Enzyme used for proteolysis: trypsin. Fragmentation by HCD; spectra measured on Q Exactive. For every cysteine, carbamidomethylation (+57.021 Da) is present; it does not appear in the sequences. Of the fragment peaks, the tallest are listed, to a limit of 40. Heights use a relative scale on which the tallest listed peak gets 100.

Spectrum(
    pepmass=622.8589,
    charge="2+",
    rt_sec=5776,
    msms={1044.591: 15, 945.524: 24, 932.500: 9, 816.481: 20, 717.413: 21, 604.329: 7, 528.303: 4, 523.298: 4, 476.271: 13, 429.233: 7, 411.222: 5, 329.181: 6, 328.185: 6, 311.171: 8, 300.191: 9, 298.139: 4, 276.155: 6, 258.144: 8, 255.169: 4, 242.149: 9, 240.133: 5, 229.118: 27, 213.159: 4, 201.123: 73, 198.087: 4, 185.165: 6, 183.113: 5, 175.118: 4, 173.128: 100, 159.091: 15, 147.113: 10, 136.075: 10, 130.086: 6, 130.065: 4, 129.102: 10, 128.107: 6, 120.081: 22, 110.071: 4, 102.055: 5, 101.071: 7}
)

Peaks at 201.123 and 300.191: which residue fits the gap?
For a gap of 99.068, the match is valine (V), with residue mass 99.068.

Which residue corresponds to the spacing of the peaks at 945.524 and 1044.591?
The step is 99.067; valine (V) has residue mass 99.068 and matches it.

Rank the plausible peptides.
SLVEVLQSIEK [secure]

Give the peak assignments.
- 101.07: Q immonium
- 102.06: E immonium
- 129.10: y1-H2O
- 130.09: y1-NH3
- 147.11: y1
- 173.13: a2
- 183.11: b2-H2O
- 185.17: internal-LV-CO
- 201.12: b2
- 213.16: internal-LV
- 229.12: internal-VE
- 242.15: internal-LQ
- 258.14: y2-H2O
- 276.16: y2
- 300.19: b3
- 311.17: internal-LQS-H2O
- 328.19: internal-VEV
- 329.18: internal-LQS
- 411.22: b4-H2O
- 429.23: b4
- 476.27: y4
- 528.30: b5
- 604.33: y5
- 717.41: y6
- 816.48: y7
- 945.52: y8
- 1044.59: y9

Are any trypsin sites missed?
Missed cleavages: none.

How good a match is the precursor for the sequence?
The calculated m/z equals 622.8585; accordingly, the error equals +0.7 ppm.

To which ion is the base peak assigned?
m/z 173.128 is identified as a2, representing the first 2 residues (SL), charge 1+, minus CO.

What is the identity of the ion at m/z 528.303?
Peak m/z 528.303 -> b5: the first 5 residues (SLVEV), charge 1+.